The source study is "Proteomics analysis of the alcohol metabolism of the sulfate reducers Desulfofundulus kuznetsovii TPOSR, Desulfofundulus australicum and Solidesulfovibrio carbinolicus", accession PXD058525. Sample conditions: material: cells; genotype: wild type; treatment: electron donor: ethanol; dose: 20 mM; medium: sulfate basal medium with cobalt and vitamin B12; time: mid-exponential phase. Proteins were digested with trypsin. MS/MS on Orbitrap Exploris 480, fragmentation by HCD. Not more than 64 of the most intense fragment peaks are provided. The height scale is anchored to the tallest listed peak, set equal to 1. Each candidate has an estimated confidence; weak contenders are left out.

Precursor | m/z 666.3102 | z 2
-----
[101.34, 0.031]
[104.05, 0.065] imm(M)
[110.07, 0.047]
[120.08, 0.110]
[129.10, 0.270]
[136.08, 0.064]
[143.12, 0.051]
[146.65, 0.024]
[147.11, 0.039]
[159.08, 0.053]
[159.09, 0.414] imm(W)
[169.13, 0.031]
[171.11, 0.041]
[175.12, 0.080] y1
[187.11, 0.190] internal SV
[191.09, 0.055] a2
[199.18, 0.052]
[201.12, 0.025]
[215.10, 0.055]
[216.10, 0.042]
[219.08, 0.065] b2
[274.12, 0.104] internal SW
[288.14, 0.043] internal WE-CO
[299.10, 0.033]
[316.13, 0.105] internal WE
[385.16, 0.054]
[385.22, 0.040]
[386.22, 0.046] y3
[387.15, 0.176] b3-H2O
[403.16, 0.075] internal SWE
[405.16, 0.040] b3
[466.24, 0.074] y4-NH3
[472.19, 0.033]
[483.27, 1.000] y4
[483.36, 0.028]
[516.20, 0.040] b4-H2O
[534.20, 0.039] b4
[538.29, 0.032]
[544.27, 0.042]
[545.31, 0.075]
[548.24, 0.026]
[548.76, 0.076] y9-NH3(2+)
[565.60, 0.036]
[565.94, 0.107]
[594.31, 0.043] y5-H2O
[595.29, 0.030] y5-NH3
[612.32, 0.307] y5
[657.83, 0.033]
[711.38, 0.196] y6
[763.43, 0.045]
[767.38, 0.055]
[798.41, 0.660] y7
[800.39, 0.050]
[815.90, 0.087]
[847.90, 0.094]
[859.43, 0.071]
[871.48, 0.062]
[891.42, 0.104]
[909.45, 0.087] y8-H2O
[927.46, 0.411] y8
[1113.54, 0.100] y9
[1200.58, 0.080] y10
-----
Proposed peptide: MSWESVEPPNR (prob. 0.99)
PTMs: none
Formula: C57H86N16O19S
Calculated mass: 1330.5976 Da
Matched intensity: 69%
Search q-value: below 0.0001
Protein: Chemotaxis protein CheV (C3Y92_12325, A0A4P6HLS9)
Protein positions: 127-137
Neutral mass: 1330.606 Da